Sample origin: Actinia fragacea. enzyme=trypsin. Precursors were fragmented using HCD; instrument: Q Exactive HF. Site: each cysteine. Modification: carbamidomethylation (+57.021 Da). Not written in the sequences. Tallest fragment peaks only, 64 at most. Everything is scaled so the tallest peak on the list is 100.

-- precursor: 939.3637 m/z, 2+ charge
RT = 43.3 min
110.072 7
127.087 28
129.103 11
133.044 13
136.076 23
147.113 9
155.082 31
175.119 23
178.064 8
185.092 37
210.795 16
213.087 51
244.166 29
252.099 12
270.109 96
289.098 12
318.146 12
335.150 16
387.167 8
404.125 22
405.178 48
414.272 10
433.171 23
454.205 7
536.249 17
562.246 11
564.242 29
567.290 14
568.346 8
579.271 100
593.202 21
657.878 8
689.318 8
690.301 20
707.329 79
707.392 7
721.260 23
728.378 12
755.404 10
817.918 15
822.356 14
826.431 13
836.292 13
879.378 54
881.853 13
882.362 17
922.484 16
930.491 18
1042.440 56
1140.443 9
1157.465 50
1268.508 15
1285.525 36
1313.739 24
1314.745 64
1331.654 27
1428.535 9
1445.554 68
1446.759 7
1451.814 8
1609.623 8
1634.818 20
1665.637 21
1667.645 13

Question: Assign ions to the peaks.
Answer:
- 175.119: y1 +R
- 335.150: y2 +C
- 579.271: y4 +PF
- 707.329: y5 +Q
- 822.356: y6 +D
- 879.378: y7 +G
- 1042.440: y8 +Y
- 1157.465: y9 +D
- 1285.525: y10 +Q
- 1445.554: y11 +C
- 1665.637: y13 +GY
- 881.853: y14²⁺ +P
- 213.087: b2 +DP
- 270.109: b3 +G
- 433.171: b4 +Y
- 593.202: b5 +C
- 721.260: b6 +Q
- 836.292: b7 +D
- 562.246: y4-NH3
- 690.301: y5-NH3
- 1140.443: y9-NH3
- 1268.508: y10-NH3
- 1428.535: y11-NH3
- 252.099: b3-H2O
- 185.092: a2
- 405.178: a4
- 127.087: internal-PG-CO
- 155.082: internal-PG
- 289.098: internal-CQ
- 318.146: internal-PGY
- 404.125: internal-CQD
- 133.044: imm. C(cam)
- 136.076: imm. Y
- 882.362: y14²⁺+i

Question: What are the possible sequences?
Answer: DPGYCQDYGDQPFCR (confidence 0.99)

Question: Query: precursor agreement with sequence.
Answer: The expected m/z is 939.3645, making the error -0.9 ppm.

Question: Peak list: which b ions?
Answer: b2, b3, b4, b5, b6 and b7.